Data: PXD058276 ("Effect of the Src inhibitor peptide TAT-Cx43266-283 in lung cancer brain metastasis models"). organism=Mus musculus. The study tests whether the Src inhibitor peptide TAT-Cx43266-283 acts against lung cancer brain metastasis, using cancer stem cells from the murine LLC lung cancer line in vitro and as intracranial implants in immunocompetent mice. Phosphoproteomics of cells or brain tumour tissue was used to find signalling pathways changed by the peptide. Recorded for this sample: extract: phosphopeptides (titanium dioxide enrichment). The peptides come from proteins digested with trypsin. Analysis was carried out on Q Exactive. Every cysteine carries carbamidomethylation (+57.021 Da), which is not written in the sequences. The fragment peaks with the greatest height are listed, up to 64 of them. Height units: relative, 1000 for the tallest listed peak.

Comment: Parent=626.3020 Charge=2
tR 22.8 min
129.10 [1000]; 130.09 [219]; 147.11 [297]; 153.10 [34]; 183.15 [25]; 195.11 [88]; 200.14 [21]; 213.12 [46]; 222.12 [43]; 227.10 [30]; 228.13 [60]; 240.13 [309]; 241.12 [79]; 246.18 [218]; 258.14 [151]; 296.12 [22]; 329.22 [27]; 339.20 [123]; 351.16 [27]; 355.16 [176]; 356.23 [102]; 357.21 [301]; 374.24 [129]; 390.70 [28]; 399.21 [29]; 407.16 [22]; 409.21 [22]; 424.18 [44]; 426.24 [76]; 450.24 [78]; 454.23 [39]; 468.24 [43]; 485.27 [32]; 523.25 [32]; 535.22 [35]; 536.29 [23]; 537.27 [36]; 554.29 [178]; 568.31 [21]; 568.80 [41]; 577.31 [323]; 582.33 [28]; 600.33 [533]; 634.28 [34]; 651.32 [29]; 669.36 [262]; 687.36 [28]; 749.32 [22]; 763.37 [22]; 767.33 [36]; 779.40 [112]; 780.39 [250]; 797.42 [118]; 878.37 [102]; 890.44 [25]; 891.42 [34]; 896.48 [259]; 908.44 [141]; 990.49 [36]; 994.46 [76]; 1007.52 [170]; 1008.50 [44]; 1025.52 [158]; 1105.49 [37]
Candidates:
1) KEVQS(ph)PEQVK, 99%
PTMs: phosphorylation on S5 | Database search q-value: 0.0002 | Residues whose order the peaks leave open: K1-E2
Peak labels: y1 (147.11) | y2 (246.18) | y3 (374.24) | y5 (600.33) | y6 (767.33) | y8 (994.46) | b2 (258.14) | b3 (357.21) | b4 (485.27) | b6 (749.32) | b7 (878.37) | b9 (1105.49) | y1-H2O (129.10) | y1-NH3 (130.09) | y3-H2O (356.23) | y5-H2O (582.33) | y6-H3PO4 (669.36) | y7-H3PO4 (797.42) | y7-H3PO4^2 (399.21) | y8-H3PO4 (896.48) | y9-H3PO4 (1025.52) | b2-H2O (240.13) | b2-NH3 (241.12) | b3-H2O (339.20) | b4-NH3 (468.24) | b5-H3PO4 (554.29) | b7-H3PO4 (780.39) | b7-H3PO4^2 (390.70) | b8-H3PO4 (908.44) | b9-H3PO4 (1007.52) | a3 (329.22) | prec-H3PO4^2 (577.31) | int VQ-CO (200.14) | int PE (227.10) | int VQ (228.13) | int PEQ (355.16) | int PEQV (454.23)